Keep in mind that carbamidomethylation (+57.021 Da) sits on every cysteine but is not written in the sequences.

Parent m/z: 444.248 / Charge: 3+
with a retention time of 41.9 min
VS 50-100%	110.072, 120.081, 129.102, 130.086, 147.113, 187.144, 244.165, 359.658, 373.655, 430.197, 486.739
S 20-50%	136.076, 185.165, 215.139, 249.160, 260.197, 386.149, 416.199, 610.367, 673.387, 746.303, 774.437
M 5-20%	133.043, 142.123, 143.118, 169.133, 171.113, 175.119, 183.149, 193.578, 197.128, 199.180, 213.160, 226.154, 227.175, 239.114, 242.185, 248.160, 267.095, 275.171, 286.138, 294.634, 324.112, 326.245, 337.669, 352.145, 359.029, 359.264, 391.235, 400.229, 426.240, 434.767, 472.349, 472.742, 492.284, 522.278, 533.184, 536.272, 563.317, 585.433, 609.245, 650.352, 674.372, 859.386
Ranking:
* YRECHLLVLK, 99%
Modified residues: only the fixed ones
Bonds covered: 6 of 9
Protein: CCR4-NOT transcription complex subunit 1 (Cnot1, Q6ZQ08)
Location: 1683-1692
Protein's organism: Mus musculus
Measured neutral mass: 1329.722 Da
Peaks accounted for: {"y1": 147.113, "y2": 260.197, "y3": 359.264, "y4": 472.349, "y5": 585.433, "b4": 609.245, "b5": 746.303, "b5²⁺": 373.655, "b6": 859.386, "b6²⁺": 430.197, "b7²⁺": 486.739, "b8²⁺": 536.272, "y1-H2O": 129.102, "y1-NH3": 130.086, "y2-H2O": 242.185, "int LLV": 326.245, "immonium H": 110.072, "immonium C(cam)": 133.043, "immonium Y": 136.076}

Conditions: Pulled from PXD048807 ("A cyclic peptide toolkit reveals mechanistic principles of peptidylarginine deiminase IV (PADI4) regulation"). The sample was prepared from Mus musculus. The sample: strain: E14 mouse embryonic stem cells; material: cell lysate; genotype: stable expression of human PADI4; extract: cyclic peptide pull-down. The protease used was trypsin. Which instrument and fragmentation? Q Exactive and HCD.